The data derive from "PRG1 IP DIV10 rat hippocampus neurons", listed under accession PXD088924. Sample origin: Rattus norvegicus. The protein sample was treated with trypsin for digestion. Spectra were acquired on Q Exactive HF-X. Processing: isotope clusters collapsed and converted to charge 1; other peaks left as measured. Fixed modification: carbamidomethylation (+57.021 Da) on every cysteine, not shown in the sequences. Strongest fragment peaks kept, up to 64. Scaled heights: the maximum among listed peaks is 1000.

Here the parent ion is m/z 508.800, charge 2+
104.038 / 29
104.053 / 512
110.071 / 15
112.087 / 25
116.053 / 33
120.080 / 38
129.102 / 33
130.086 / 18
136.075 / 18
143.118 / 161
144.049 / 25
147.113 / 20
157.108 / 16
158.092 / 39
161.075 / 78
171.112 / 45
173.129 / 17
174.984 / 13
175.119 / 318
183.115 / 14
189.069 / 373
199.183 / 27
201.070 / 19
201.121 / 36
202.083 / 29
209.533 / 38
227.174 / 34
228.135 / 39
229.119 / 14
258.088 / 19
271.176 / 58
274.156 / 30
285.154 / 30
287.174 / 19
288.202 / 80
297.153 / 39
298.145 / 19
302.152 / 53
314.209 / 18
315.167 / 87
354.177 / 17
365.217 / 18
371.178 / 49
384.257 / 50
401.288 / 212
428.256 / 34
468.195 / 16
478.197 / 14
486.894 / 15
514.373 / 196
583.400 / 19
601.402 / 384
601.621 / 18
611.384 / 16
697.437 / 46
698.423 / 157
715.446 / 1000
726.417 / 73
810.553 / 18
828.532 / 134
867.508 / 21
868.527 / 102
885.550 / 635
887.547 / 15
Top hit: MGINSILLR (99%)
Modifications: none; Elemental formula: C44H81N13O12S; Share of listed intensity explained: 88%; Backbone bonds with an ion: 8 of 8; Protein match: Novel acetylcholine receptor chaperone (Tmem35a, Q6JAM9); Protein positions: 57-65; Stretches of unproven order: none
Labelled peaks: y6 (715.446), y8 (885.550), imm. M (104.053), y5 (601.402), b2 (189.069), y1 (175.119), y3 (401.288), y4 (514.373), int. GI-CO (143.118), y6-NH3 (698.423), y7 (828.532), y8-NH3 (868.527), int. INS (315.167), y2 (288.202), a2 (161.075), y2-NH3 (271.176), b3 (302.152), y3-NH3 (384.257), y6-H2O (697.437), int. GI (171.112), int. IN (228.135), y1-NH3 (158.092), int. INS-H2O (297.153), int. SI (201.121), int. IL (227.174), int. GIN (285.154), a3 (274.156), int. NS (202.083), int. IL-CO (199.183), imm. R-NH3 (112.087), y5-H2O (583.400), int. SIL (314.209), int. SI-CO (173.129), y1-H2O (157.108), int. SI-H2O (183.115)